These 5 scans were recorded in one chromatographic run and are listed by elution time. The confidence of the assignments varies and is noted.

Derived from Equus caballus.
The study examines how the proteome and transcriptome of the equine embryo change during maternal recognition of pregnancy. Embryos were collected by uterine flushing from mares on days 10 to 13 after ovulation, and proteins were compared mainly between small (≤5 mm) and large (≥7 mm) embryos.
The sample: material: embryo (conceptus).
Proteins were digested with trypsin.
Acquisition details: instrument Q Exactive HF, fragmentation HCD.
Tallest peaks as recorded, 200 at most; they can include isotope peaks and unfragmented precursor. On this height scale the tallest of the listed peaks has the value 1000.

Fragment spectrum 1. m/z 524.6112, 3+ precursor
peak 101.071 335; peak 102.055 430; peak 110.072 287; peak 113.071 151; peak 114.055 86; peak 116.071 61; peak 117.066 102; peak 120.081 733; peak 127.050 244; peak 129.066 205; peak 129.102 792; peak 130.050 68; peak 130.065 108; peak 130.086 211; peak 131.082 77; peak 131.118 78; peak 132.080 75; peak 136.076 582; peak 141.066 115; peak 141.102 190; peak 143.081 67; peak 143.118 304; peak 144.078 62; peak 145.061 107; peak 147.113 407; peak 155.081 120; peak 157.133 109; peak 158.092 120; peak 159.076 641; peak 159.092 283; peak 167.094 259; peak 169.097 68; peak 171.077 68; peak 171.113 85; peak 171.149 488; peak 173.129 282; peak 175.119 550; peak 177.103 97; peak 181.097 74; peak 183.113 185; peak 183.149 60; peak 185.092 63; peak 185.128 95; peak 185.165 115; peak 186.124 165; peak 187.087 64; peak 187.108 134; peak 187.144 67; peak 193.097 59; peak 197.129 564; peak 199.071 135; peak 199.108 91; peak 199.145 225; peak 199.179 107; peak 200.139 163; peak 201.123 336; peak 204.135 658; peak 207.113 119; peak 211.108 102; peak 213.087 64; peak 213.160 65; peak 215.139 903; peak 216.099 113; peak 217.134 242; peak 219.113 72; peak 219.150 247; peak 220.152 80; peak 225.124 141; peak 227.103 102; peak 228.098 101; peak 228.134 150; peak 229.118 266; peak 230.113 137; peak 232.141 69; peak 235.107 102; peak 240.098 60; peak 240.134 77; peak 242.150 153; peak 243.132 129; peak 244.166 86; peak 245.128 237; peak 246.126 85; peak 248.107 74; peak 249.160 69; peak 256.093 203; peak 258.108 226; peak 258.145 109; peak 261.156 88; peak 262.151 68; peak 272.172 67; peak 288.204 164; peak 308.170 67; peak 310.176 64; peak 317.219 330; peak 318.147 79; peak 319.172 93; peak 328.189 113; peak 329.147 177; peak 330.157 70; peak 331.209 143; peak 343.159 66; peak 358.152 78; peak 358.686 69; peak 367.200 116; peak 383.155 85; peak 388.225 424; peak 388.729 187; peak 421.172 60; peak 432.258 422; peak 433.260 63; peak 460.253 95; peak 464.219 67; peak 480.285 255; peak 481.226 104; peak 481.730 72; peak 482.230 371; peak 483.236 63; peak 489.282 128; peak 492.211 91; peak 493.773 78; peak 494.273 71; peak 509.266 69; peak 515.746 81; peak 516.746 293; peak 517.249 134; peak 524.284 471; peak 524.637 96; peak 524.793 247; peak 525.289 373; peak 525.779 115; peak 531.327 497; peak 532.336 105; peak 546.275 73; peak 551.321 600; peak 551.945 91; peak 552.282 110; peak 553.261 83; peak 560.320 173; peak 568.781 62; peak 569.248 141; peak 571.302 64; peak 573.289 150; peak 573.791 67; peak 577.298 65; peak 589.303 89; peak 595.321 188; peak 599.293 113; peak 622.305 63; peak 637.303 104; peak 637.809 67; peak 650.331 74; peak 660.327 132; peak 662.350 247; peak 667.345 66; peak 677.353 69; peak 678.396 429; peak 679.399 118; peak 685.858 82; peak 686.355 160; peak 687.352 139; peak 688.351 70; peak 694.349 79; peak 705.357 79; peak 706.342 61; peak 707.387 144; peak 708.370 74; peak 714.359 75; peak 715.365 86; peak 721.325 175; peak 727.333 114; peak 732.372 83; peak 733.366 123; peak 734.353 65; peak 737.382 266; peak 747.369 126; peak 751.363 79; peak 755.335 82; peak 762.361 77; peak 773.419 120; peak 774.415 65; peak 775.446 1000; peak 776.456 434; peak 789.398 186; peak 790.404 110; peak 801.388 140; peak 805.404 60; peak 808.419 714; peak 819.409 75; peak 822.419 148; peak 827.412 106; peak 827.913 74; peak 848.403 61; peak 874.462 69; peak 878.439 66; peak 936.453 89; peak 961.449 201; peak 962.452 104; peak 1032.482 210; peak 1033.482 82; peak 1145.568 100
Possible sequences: not identified

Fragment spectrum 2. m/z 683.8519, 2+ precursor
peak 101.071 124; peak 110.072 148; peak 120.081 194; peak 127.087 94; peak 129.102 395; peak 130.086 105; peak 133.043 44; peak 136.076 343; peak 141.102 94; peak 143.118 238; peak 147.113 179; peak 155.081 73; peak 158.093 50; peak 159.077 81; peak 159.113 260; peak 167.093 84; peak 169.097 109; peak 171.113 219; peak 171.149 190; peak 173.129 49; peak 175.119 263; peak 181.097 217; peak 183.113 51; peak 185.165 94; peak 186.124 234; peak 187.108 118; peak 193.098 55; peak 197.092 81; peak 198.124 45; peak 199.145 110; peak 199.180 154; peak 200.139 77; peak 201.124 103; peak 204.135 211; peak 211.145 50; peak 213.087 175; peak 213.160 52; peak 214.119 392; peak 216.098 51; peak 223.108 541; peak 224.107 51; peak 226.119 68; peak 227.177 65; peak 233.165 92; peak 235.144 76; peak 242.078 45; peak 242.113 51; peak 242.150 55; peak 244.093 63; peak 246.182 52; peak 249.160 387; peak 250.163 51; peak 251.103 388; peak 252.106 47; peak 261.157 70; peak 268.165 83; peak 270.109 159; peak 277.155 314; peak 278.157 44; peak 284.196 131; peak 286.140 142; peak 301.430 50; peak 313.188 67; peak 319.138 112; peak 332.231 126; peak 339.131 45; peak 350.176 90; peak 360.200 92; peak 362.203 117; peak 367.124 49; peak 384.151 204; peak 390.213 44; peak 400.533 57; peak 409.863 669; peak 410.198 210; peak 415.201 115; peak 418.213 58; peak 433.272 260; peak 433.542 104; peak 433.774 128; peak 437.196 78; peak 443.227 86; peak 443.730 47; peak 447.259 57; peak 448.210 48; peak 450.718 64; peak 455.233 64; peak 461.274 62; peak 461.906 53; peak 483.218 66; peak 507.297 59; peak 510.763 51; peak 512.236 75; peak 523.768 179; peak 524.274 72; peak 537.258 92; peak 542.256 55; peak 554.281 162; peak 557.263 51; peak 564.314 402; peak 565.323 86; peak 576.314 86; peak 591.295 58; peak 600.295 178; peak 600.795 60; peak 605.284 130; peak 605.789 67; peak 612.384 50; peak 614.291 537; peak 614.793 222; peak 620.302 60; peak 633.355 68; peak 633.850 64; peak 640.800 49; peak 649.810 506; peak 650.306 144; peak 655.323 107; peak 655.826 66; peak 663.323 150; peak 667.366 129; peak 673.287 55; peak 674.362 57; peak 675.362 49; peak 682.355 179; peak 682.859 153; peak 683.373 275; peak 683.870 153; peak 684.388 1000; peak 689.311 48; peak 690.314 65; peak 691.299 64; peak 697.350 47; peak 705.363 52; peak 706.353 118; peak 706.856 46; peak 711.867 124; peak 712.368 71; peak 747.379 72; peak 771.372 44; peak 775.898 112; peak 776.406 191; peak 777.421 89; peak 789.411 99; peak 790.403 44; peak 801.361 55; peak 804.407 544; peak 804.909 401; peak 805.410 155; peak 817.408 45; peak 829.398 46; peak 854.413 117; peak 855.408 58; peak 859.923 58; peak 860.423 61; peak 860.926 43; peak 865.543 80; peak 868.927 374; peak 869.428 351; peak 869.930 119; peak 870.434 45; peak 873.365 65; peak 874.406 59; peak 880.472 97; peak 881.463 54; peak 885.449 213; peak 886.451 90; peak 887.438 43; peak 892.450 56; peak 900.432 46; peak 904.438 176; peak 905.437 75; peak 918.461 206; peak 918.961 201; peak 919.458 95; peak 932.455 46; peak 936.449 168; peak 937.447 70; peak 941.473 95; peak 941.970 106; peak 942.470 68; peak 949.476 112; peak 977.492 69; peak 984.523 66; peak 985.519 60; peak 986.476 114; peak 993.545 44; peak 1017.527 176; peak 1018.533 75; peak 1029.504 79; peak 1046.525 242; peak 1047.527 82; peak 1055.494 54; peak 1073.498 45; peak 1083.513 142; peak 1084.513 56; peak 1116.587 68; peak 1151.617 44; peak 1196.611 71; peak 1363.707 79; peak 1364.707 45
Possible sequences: {"AVLFC(cam)LSEDK(cam)K": "30%"}
Assigned peaks:
- y1+, 147.113
- y2+, 332.231
- y3+, 447.259
- y5+, 663.323
- y6+, 776.406
- y7+, 936.449
- y8+, 1083.513
- y8++, 542.256
- y9+, 1196.611
- b2+, 171.113
- b3+, 284.196
- b5+, 591.295
- y1-H2O+, 129.102
- y1-NH3+, 130.086
- a2+, 143.118
- immonium F, 120.081
- immonium C(cam), 133.043
- y7+ iso1, 937.447
- y8+ iso1, 1084.513

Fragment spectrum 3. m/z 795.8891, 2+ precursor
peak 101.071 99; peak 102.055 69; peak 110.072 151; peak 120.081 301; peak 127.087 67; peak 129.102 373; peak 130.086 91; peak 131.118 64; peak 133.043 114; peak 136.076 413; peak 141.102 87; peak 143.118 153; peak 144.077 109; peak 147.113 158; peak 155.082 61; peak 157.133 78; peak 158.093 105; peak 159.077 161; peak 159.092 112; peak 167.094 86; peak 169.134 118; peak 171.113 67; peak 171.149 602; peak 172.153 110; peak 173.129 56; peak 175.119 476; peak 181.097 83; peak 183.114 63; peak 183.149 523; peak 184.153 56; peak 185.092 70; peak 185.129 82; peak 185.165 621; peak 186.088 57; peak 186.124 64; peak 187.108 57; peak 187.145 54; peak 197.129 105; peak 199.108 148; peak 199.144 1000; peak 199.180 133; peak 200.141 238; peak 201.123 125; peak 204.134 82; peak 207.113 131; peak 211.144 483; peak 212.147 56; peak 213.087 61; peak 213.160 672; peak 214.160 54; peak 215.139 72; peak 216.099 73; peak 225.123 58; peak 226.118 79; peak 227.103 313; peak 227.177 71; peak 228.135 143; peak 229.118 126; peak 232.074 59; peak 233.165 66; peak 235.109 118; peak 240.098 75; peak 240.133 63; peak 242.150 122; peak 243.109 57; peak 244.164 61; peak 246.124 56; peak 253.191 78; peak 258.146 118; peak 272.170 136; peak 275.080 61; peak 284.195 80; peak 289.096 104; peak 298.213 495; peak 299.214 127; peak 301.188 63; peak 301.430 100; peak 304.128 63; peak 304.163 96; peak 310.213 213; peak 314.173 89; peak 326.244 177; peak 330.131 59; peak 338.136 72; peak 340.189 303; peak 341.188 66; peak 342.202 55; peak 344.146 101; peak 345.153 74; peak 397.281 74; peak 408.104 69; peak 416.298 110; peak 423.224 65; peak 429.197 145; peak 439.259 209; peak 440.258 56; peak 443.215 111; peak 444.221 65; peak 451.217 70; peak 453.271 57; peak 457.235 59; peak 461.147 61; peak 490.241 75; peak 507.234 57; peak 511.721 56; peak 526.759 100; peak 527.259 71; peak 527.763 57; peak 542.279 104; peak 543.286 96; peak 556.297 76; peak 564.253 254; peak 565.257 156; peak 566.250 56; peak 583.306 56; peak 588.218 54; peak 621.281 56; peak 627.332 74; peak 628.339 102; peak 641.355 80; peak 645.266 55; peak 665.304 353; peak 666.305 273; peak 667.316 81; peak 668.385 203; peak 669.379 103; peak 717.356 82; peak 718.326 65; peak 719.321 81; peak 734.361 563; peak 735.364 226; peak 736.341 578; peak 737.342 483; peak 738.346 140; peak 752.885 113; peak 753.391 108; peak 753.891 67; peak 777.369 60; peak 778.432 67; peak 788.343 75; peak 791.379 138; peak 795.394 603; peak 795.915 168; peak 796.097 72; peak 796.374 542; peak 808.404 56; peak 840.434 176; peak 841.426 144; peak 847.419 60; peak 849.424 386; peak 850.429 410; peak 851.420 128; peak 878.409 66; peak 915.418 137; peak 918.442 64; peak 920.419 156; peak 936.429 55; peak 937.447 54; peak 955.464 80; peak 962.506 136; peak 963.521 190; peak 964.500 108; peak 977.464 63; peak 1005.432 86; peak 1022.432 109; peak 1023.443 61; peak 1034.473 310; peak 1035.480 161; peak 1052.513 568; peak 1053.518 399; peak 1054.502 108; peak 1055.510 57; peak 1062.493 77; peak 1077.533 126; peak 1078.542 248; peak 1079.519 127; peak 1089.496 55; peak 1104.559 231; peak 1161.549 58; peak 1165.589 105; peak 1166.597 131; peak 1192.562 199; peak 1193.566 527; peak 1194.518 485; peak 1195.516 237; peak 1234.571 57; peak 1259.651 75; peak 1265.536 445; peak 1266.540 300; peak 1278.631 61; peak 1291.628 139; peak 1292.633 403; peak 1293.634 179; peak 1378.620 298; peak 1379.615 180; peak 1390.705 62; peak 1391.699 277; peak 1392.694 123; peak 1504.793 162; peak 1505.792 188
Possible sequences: {"VILAC(cam)NE(cam)PFWER": "75%"}
Assigned peaks:
- y1+, 175.119
- y2+, 304.163
- y3+, 490.241
- y5+, 734.361
- y6+, 920.419
- y7+, 1034.473
- y9+, 1265.536
- y10+, 1378.620
- b2+, 213.160
- b3+, 326.244
- b4+, 397.281
- y1-NH3+, 158.093
- b8-NH3+, 937.447
- a2+, 185.165
- internal-ILA, 298.213
- internal-C(cam)NE(cam), 461.147
- immonium E, 102.055
- immonium F, 120.081
- immonium C(cam), 133.043
- immonium W, 159.092
- internal-ILA iso1, 299.214
- y5+ iso1, 735.364
- y7+ iso1, 1035.480
- y9+ iso1, 1266.540
- y10+ iso1, 1379.615

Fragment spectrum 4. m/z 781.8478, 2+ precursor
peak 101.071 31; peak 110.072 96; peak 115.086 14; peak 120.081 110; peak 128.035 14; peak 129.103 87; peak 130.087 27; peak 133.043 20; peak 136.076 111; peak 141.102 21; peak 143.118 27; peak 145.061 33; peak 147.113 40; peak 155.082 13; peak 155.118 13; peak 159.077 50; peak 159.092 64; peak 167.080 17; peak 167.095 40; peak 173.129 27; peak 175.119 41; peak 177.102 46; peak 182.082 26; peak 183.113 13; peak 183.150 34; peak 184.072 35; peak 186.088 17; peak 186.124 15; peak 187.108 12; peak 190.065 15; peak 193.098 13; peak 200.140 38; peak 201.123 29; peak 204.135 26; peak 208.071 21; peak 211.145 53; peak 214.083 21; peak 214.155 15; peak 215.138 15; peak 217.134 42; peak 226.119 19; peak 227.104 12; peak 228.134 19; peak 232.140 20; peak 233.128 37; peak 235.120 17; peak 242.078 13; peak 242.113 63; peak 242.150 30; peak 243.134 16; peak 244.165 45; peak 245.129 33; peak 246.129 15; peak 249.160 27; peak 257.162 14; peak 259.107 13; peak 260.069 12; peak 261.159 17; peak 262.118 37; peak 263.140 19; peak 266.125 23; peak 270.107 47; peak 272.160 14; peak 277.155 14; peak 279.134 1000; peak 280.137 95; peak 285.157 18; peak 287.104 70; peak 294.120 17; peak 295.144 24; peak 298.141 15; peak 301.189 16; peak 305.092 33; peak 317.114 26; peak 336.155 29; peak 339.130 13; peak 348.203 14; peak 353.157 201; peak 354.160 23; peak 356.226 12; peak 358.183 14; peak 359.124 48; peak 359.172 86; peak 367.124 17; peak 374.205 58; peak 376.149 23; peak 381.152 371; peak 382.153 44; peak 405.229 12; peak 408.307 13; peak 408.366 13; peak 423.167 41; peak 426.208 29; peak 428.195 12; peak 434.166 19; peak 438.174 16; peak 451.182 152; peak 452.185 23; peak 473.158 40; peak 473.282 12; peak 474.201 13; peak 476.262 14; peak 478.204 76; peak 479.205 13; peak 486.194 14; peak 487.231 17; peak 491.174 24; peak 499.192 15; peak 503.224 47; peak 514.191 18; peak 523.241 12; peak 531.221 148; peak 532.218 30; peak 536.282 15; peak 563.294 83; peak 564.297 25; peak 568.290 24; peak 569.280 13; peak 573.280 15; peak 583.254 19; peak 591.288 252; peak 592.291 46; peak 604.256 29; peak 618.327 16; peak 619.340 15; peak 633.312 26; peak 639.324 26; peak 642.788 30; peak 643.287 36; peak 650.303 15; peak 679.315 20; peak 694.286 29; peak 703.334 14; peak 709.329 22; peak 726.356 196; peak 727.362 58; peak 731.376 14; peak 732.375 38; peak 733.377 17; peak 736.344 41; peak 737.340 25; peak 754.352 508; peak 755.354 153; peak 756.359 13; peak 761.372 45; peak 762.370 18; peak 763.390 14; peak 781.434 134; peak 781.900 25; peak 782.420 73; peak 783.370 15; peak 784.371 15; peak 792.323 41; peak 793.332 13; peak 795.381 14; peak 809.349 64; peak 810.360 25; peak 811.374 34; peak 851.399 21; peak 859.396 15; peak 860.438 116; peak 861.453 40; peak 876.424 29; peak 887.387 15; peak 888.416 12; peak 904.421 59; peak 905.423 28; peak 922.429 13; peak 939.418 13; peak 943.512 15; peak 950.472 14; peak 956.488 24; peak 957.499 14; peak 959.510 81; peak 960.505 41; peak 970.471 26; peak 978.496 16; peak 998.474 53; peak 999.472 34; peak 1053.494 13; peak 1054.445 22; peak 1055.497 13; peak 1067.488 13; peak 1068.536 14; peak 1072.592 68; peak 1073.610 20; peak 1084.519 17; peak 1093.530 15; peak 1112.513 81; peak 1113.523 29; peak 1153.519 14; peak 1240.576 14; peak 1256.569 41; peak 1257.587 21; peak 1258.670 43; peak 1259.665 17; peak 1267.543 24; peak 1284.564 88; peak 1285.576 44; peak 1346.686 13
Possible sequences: {"DAGHPLYPFND(cam)PY": "90%"}
Source protein: Aldo-keto reductase family 1 member A1 (AKR1A1, K9K2L1) | Residues whose order the peaks leave open: D1-H4
Assigned peaks:
- y1+, 182.082
- y2+, 279.134
- y3+, 451.182
- y6+, 809.349
- b4+, 381.152
- b5+, 478.204
- b6+, 591.288
- b7+, 754.352
- b8+, 851.399
- b8++, 426.208
- b9+, 998.474
- b10+, 1112.513
- b11+, 1284.564
- b11++, 642.788
- y5-H2O+, 694.286
- y6-NH3+, 792.323
- y8-H2O+, 1067.488
- b6-H2O+, 573.280
- b7-H2O+, 736.344
- b11-NH3+, 1267.543
- a2+, 159.077
- a4+, 353.157
- a6+, 563.294
- a7+, 726.356
- a10+, 1084.519
- a11+, 1256.569
- internal-PL-CO, 183.150
- internal-PL, 211.145
- internal-PF-CO, 217.134
- internal-HP, 235.120
- internal-D(cam)P-CO, 242.113
- internal-PF, 245.129
- internal-LY-CO, 249.160
- internal-FN, 262.118
- internal-AGH, 266.125
- internal-D(cam)P, 270.107
- internal-LY, 277.155
- internal-HPL, 348.203
- internal-PFN, 359.172
- internal-PLY, 374.205
- internal-FND(cam), 434.166
- internal-PFND(cam), 531.221
- internal-PLYPF, 618.327
- internal-PLYPFN, 732.375
- immonium H, 110.072
- immonium F, 120.081
- immonium Y, 136.076
- y2+ iso1, 280.137
- a4+ iso1, 354.160
- b4+ iso1, 382.153
- y3+ iso1, 452.185
- b5+ iso1, 479.205
- a6+ iso1, 564.297
- b6+ iso1, 592.291
- b11++ iso1, 643.287
- a7+ iso1, 727.362
- internal-PLYPFN iso1, 733.377
- b7+ iso1, 755.354
- b7+ iso2, 756.359
- y6-NH3+ iso1, 793.332
- y6+ iso1, 810.360
- b9+ iso1, 999.472
- b10+ iso1, 1113.523
- b11+ iso1, 1285.576

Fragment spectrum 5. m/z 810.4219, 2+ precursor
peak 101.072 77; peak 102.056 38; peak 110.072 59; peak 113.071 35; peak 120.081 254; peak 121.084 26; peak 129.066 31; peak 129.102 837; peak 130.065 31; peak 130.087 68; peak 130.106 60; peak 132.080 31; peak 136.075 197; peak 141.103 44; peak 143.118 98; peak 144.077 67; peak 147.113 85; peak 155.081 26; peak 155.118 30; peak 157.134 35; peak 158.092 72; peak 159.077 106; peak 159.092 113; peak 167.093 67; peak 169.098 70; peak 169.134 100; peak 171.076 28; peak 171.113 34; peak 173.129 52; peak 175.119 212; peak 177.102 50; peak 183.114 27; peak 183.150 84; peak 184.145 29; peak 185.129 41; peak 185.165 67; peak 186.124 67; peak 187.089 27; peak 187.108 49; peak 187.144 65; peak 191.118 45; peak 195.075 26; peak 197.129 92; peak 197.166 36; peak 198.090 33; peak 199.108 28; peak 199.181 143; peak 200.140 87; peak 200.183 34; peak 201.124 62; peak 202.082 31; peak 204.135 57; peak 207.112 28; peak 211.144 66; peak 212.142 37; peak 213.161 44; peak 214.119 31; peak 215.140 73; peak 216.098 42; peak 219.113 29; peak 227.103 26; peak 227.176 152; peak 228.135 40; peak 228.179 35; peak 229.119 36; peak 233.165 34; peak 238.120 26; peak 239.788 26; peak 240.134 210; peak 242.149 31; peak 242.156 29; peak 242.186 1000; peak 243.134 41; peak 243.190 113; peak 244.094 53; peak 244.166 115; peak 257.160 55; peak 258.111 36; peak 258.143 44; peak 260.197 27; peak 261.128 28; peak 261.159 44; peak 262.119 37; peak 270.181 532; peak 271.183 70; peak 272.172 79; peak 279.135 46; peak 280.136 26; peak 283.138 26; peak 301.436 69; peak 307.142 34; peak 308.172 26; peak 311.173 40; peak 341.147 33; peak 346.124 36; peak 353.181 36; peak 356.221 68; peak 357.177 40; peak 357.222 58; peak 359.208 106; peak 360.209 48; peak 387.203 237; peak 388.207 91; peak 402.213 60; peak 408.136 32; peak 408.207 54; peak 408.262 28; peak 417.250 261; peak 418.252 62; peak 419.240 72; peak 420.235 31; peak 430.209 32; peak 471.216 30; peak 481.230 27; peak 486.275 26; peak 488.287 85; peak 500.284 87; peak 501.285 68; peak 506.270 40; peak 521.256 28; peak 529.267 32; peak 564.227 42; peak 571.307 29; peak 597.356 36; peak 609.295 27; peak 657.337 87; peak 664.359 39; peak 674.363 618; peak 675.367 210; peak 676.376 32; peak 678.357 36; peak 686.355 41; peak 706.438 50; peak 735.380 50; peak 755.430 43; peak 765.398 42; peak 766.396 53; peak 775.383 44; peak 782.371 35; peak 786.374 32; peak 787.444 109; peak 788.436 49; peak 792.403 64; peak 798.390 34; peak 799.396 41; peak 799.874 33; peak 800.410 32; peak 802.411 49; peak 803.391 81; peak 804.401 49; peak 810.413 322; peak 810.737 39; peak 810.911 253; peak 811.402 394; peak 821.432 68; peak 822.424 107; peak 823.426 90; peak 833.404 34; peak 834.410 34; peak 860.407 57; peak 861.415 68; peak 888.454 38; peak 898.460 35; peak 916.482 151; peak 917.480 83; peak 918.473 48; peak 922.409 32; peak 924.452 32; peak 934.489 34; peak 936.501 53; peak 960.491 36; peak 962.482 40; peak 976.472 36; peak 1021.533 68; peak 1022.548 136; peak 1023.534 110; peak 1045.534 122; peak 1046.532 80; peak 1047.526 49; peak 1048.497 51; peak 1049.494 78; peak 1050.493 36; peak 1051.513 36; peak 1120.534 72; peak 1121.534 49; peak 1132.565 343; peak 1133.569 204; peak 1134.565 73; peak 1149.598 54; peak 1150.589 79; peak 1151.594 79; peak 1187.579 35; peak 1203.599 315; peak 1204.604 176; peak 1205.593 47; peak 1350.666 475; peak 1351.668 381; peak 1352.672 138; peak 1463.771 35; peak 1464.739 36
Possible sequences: {"(cam)-VLFASEEIPASPFR": "65%"}
Assigned peaks:
- y1+, 175.119
- y3+, 419.240
- y4+, 506.270
- y6+, 674.363
- y7+, 787.444
- y8+, 916.482
- y9+, 1045.534
- y10+, 1132.565
- y11+, 1203.599
- y12+, 1350.666
- b2+, 270.181
- b3+, 417.250
- b4+, 488.287
- b7+, 833.404
- y1-NH3+, 158.092
- y3-NH3+, 402.213
- y6-NH3+, 657.337
- b6-H2O+, 686.355
- a1+, 129.102
- a2+, 242.186
- internal-PA-CO, 141.103
- internal-AS, 159.077
- internal-PA, 169.098
- internal-IP-CO, 183.150
- internal-FA-CO, 191.118
- internal-IP, 211.144
- internal-EI-CO, 215.140
- internal-FA, 219.113
- internal-LF-CO, 233.165
- internal-EI, 243.134
- internal-LF, 261.159
- internal-SEE, 346.124
- internal-PASP, 353.181
- immonium E, 102.056
- immonium F, 120.081
- immonium F iso1, 121.084
- a1+ iso1, 130.106
- a2+ iso1, 243.190
- b2+ iso1, 271.183
- b3+ iso1, 418.252
- y6+ iso1, 675.367
- y6+ iso2, 676.376
- b7+ iso1, 834.410
- y8+ iso1, 917.480
- y9+ iso1, 1046.532
- y9+ iso2, 1047.526
- y10+ iso1, 1133.569
- y10+ iso2, 1134.565
- y11+ iso1, 1204.604
- y12+ iso1, 1351.668
- y12+ iso2, 1352.672